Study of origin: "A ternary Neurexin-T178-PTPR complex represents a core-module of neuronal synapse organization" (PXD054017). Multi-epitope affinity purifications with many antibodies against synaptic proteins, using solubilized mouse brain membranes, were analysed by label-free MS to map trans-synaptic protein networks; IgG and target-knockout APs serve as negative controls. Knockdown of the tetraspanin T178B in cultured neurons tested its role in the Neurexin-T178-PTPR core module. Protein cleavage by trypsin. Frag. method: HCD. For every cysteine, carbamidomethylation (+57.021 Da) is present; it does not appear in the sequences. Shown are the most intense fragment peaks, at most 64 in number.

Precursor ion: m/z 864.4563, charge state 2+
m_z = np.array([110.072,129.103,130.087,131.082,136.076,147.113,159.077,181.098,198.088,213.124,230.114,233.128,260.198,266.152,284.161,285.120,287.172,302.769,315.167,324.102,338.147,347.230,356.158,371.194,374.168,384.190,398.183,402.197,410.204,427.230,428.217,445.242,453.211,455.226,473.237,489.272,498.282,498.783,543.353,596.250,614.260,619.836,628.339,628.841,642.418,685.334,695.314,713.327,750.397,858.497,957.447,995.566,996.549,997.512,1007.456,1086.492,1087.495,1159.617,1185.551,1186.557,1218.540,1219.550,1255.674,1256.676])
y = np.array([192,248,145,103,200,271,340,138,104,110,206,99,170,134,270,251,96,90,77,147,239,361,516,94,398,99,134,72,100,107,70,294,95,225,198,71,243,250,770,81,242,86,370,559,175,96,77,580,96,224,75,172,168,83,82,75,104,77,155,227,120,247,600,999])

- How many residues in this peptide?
  Its length is 17 residues.

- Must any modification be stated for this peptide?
  The answer is no.

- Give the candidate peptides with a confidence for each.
  1) SAASGVPYHSEVPVSLK: confident, 99%

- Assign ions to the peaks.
  y1 +K 147.113; y2 +L 260.198; y3 +S 347.230; y5 +PV 543.353; y6 +V 642.418; y8 +SE 858.497; y9 +H 995.566; y9 2+ 498.282; y11 +PY 1255.674; y11 2+ 628.339; b2 +SA 159.077; b3 +A 230.114; b5 +SG 374.168; b6 +V 473.237; b10 957.447; b11 +E 1086.492; b12 +V 1185.551; y1-H2O 129.103; y1-NH3 130.087; y9-H2O 2+ 489.272; b5-H2O 356.158; b6-H2O 455.226; a2 131.082; a6 445.242; PVS-H2O internal 266.152; PVS internal 284.161; ASGV internal 315.167; PYH internal 398.183; HSEV internal 453.211; PYHSE internal 614.260; PYHSEV internal 713.327; imm(H) 110.072; imm(Y) 136.076; y9 2+ M+1 498.783; y11 2+ M+1 628.841